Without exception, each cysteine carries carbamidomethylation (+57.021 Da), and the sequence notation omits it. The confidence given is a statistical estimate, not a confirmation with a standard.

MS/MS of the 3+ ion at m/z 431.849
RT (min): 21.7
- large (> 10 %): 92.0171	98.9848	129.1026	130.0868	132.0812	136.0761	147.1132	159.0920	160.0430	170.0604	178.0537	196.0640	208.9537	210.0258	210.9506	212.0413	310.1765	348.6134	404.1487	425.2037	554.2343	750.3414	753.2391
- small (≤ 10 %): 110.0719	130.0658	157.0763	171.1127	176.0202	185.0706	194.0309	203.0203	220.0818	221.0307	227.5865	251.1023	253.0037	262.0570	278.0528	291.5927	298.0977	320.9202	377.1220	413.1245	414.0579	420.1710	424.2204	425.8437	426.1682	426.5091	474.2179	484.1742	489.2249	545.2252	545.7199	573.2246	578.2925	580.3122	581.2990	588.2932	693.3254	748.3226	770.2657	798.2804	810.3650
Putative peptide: WCHDNGVN[Deamidated]YK 0.90; or WCHDN[Deamidated]GVNYK 0.10
Molecular formula: C56H76N16O18S
Calculated monoisotopic mass: 1292.5244 Da
Cleavages seen: 8 of 9
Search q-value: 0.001
Protein: Fibronectin (FN1, P02751)
Protein positions: 2341-2350
Protein's organism: Homo sapiens
Observed mass: 1292.525 Da
Order not fixed by the main ion series: D4-N5
Assignments for the leading candidate: 310.1765 [y2] | 129.1026 [y1-H2O] | 147.1132 [y1] | 159.0920 [imm(W)] | 136.0761 [imm(Y)] | 425.2037 [y3] | 130.0868 [y1-NH3] | 554.2343 [y9++] | 753.2391 [b6-NH3] | 348.6134 [b5-NH3++] | 426.1682 [p-NH3+++] | 545.2252 [y9-H2O++] | 110.0719 [imm(H)] | 545.7199 [y9-NH3++] | 581.2990 [y5] | 377.1220 [b6-NH3++] | 484.1742 [b3] | 474.2179 [y8++] | 770.2657 [b6] | 413.1245 [int(CHD)] | 810.3650 [y7] | 425.8437 [p-H2O+++]

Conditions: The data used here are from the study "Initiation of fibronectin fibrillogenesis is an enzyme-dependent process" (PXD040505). The sample was taken from Homo sapiens. Peptides were generated by digestion with trypsin. Fragmentation was done with HCD.